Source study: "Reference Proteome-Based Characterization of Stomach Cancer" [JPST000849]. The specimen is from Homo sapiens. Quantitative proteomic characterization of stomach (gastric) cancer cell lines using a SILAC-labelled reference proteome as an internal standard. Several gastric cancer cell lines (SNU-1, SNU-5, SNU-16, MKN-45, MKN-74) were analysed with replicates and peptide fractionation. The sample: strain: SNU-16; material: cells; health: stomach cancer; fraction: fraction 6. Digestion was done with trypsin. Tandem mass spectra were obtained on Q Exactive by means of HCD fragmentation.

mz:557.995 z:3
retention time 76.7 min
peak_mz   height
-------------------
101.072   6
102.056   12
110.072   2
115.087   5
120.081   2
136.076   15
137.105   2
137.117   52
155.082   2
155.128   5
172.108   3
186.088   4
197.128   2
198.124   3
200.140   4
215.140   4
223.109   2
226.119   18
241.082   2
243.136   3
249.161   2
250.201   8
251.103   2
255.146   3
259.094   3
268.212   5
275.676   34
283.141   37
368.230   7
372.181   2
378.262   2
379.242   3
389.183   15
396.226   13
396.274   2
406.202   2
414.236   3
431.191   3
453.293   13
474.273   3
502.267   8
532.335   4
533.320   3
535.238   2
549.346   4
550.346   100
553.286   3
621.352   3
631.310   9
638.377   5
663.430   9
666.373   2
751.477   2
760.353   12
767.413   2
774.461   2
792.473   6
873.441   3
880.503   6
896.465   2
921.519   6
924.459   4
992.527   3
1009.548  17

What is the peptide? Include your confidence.
LK(+8)PQYLEELPGQLK(+8) (secure)

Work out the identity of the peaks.
mz,ion
101.072,Imm-Q
102.056,Imm-E
136.076,Imm-Y
137.117,y1-H2O
155.082,int(PG)
155.128,y1
186.088,int(GQ)
198.124,int(PQ-CO)
215.140,int(LE-CO)
226.119,int(PQ)
241.082,int(EE-H2O)
243.136,int(LE)
250.201,b2
259.094,int(EE)
268.212,y2
275.676,y5^2
283.141,int(PGQ)
372.181,int(LEE)
378.262,y3-H2O
379.242,y3-NH3
389.183,int(PQY)
396.226,int(LPGQ)
396.274,y3
453.293,y4
502.267,int(PQYL)
533.320,y5-NH3
535.238,int(YLEE)
550.346,y5
621.352,b5-NH3
631.310,int(PQYLE)
638.377,b5
663.430,y6
760.353,int(PQYLEE)
774.461,y7-H2O
792.473,y7
880.503,b7
921.519,y8
992.527,b8-NH3
1009.548,b8

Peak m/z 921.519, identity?
The m/z 921.519 peak is y8, meaning the last 8 residues (EELPGQLK), charge 1+.

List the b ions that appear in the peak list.
b2, b5, b7 and b8.

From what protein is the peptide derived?
Glutathione S-transferase Mu 3 (GSTM3, P21266), residues 127 to 140.